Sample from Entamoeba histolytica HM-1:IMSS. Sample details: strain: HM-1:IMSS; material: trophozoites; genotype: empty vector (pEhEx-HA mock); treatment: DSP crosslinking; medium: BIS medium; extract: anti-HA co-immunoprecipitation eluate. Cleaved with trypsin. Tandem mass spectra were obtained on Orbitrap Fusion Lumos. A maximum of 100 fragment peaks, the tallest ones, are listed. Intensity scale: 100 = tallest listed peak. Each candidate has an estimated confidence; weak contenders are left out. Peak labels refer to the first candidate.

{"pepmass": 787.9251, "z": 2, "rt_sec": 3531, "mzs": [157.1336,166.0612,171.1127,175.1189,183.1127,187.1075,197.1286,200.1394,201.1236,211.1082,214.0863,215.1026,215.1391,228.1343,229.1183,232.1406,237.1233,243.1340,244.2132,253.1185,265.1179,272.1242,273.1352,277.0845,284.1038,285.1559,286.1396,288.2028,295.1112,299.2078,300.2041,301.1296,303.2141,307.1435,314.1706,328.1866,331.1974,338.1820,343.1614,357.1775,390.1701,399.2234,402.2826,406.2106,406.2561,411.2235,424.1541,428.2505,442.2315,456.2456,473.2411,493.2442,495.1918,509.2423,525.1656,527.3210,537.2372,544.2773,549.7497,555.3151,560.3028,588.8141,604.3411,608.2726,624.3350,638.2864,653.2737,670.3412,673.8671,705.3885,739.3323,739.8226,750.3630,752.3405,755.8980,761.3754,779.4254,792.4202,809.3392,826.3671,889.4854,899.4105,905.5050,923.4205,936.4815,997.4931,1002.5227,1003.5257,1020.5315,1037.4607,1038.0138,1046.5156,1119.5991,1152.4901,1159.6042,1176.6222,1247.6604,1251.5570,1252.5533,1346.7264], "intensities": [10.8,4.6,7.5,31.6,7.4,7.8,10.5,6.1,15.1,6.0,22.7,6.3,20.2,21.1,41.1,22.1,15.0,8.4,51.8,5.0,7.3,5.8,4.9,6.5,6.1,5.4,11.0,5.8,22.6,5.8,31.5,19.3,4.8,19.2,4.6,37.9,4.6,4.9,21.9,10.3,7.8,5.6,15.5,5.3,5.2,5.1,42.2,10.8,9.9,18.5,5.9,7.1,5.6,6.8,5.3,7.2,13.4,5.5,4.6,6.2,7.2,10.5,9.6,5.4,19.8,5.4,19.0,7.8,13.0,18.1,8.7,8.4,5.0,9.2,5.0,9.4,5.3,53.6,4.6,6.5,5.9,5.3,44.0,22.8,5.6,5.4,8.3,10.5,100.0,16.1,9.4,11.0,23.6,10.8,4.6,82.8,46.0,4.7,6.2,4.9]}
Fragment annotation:
175.1189 y1 +R
303.2141 y2 +K
402.2826 y3 +V
604.3411 y5 +SD
705.3885 y6 +T
792.4202 y7 +S
905.5050 y8 +L
1020.5315 y9 +D
1119.5991 y10 +V
560.3028 y10++
1176.6222 y11 +G
588.8141 y11++
1247.6604 y12 +A
624.3350 y12++
1346.7264 y13 +V
673.8671 y13++
229.1183 b2 +LD
328.1866 b3 +V
399.2234 b4 +A
456.2456 b5 +G
555.3151 b6 +V
670.3412 b7 +D
1002.5227 y9-H2O
1159.6042 y11-NH3
211.1082 b2-H2O
201.1236 a2
428.2505 a5
527.3210 a6
171.1127 internal VA
187.1075 internal DV-CO
215.1026 internal DV
228.1343 internal VAG
272.1242 internal GVD
286.1396 internal DVA
343.1614 internal DVAG
1003.5257 y9-H2O isotope
Peptide call: LDVAGVDLSTSDVKR
Confidence: 99%
Mods: none
Elemental formula: C66H115N19O25
Precursor error: +2.9 ppm
Explained intensity: 53%
Protein: Leucine-rich repeat containing protein (EHI_177990, C4M553)
Species: Entamoeba histolytica
Precursor neutral mass: 1573.836 Da
Stretches of unproven order: L1-D2, S11-D12